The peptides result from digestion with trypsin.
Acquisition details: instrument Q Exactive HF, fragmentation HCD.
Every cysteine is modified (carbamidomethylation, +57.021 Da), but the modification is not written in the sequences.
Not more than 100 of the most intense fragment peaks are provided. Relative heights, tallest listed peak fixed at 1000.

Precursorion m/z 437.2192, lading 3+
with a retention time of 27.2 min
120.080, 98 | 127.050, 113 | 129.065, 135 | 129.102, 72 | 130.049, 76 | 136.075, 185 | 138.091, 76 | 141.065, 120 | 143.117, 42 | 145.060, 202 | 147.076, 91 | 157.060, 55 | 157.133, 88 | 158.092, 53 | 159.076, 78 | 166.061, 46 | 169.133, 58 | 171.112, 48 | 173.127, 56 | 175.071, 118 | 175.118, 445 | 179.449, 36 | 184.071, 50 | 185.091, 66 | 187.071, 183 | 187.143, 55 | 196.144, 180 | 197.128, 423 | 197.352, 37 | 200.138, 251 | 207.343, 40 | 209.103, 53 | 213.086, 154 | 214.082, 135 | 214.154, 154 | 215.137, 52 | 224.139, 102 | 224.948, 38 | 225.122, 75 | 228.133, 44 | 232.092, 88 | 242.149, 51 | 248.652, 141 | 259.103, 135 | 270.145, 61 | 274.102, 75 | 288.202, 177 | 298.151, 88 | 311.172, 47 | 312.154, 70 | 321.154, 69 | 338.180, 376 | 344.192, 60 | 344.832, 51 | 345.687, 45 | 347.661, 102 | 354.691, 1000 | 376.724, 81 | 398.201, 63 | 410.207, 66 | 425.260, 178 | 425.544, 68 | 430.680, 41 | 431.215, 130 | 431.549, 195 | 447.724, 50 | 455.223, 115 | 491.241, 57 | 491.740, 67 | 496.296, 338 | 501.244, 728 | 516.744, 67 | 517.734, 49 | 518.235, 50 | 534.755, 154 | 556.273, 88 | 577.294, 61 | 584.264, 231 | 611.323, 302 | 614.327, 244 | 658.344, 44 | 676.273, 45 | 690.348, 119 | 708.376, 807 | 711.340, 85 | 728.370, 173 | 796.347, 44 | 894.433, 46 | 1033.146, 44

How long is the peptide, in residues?
12 residues.

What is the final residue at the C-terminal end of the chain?
Leucine or isoleucine, written L/I.

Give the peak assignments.
214.082 (internal SSG-H2O) | 214.154 (a2) | 224.139 (b2-H2O) | 225.122 (b2-NH3) | 232.092 (internal SSG) | 242.149 (b2) | 248.652 (y4++) | 274.102 (internal SGE) | 288.202 (y2) | 311.172 (b3-H2O) | 312.154 (b3-NH3) | 345.687 (y6-H2O++) | 354.691 (y6++) | 398.201 (b4-H2O) | 410.207 (y7-H2O++) | 425.260 (y3) | 431.215 (prec-H2O+++) | 431.549 (prec-H2O+++ 13C) | 447.724 (y8++) | 455.223 (b5-H2O) | 491.241 (y9++) | 491.740 (y9++ 13C) | 496.296 (y4) | 534.755 (y10++) | 584.264 (b6-H2O) | 611.323 (y5) | 708.376 (y6) | 796.347 (b8-H2O) | 894.433 (y8)

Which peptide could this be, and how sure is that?
QLSSGEPDAHRL
Match confidence: 99%

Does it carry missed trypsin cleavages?
1 missed, following R11.